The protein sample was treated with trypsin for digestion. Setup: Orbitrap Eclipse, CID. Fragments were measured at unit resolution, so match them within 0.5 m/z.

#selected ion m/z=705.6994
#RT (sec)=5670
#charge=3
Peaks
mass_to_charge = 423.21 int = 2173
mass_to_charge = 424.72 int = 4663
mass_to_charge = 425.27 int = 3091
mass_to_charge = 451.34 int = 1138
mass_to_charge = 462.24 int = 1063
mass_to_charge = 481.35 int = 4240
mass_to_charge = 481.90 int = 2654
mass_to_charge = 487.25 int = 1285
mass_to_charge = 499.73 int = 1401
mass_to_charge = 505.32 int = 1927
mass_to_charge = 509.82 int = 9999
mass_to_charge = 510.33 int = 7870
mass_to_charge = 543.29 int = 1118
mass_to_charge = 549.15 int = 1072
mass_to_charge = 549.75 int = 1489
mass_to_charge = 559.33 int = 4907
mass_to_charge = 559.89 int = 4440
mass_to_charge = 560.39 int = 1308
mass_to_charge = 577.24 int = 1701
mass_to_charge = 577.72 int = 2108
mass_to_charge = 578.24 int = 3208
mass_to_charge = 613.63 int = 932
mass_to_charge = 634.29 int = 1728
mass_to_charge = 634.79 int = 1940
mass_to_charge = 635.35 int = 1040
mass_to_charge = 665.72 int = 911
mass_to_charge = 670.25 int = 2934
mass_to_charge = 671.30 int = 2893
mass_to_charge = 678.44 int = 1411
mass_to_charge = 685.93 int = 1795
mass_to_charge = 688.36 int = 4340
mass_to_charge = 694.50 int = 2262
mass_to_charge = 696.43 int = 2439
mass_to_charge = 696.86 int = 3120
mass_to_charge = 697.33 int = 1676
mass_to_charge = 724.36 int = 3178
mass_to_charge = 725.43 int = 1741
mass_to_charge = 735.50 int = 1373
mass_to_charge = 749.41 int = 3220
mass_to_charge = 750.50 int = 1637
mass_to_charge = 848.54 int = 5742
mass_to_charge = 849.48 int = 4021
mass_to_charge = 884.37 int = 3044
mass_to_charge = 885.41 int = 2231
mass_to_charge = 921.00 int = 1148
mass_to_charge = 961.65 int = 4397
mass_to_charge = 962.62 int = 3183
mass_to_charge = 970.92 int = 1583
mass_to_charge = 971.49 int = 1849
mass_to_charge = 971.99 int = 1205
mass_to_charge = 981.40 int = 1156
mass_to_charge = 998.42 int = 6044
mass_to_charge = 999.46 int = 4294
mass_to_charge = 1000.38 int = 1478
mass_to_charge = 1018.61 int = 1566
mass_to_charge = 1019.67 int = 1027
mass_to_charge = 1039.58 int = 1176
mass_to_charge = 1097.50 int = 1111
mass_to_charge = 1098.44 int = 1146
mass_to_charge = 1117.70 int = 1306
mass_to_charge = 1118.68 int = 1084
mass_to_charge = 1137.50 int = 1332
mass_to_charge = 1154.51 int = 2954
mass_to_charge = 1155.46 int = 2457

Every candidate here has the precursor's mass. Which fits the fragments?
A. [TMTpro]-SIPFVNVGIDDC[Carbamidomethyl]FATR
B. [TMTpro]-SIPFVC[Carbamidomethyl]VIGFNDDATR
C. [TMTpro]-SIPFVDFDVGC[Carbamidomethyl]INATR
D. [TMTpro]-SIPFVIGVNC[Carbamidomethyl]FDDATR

Answer: D

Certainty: very high, 99%
Annotation: 462.24 = y4+ | 499.73 = y8++ | 505.32 = b2+ | 559.33 = b8++ | 577.24 = y5+ | 578.24 = y10++ | 634.29 = y11++ | 696.86 = b10++ | 724.36 = y6+ | 725.43 = y6+ isotope | 749.41 = b4+ | 750.50 = b4+ isotope | 848.54 = b5+ | 849.48 = b5+ isotope | 884.37 = y7+ | 961.65 = b6+ | 962.62 = b6+ isotope | 970.92 = b15++ | 981.40 = y8-NH3+ | 998.42 = y8+ | 999.46 = y8+ isotope | 1018.61 = b7+ | 1019.67 = b7+ isotope | 1097.50 = y9+ | 1117.70 = b8+ | 1118.68 = b8+ isotope | 1137.50 = y10-NH3+ | 1154.51 = y10+ | 1155.46 = y10+ isotope